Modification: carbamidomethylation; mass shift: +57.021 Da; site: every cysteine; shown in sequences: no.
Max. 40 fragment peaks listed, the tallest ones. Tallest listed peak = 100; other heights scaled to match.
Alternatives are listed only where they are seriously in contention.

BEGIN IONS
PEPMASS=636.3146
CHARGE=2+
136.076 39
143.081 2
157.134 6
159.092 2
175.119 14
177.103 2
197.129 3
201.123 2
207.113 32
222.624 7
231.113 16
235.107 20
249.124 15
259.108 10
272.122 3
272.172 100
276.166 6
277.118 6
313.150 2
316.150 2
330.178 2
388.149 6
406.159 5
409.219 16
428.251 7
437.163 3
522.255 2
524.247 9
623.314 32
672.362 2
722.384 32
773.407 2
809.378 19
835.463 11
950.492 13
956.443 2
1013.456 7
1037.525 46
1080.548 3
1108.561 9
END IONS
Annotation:
175.119: y1 +R
409.219: y3 +SF
524.247: y4 +D
623.314: y5 +V
722.384: y6 +V
835.463: y7 +L
950.492: y8 +D
1037.525: y9 +S
1108.561: y10 +A
235.107: b2 +YA
437.163: b4 +SD
207.113: a2
316.150: int SDL
136.076: Y immonium
Putative IDs:
- YASDLVVDSFR	confident
Molecular formula: C57H86N14O19; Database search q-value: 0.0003; Neutral mass: 1270.615 Da; Specificity: one end was not made by the enzyme; Order not shown by the fragments: S9-F10

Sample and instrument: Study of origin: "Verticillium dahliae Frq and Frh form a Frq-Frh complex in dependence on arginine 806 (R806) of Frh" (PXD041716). Source organism: Verticillium dahliae JR2. Sample details: strain: JR2; material: mycelium; medium: simulated xylem medium; time: 2 days; extract: GFP pull-down eluate. The digest was prepared with trypsin. Acquired on Q Exactive HF. Note that fragments of known charge are reported as if singly charged.